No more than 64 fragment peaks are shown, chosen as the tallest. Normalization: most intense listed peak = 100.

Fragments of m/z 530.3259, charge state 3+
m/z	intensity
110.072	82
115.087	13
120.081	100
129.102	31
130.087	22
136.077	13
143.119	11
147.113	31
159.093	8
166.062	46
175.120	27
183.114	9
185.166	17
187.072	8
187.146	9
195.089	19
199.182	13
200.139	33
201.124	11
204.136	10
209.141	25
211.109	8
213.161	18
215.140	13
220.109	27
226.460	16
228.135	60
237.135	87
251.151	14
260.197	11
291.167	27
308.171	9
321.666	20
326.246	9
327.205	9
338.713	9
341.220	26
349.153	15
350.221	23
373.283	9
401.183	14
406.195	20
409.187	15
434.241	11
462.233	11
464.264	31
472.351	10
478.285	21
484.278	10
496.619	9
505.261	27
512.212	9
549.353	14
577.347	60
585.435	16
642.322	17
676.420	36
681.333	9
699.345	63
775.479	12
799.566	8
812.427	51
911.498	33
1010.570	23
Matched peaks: 147.11 y1 +K, 260.20 y2 +L, 373.28 y3 +L, 187.15 y3^2, 472.35 y4 +V, 585.44 y5 +L, 799.57 y7 +TL, 349.15 b3 +FSN, 462.23 b4 +L, 129.10 y1-H2O, 130.09 y1-NH3, 434.24 a4, 120.08 Imm-F
Plausible peptides:
1. FSNLISQTLLVLLK 0.99
Modified residues: none | Formula: C75H129N17O20 | Mass error: -2.6 ppm | Matched intensity: 19% | Bonds covered: 8 of 13 | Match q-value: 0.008 | Neutral mass: 1587.956 Da

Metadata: Digestion: trypsin. The spectra were recorded with HCD fragmentation.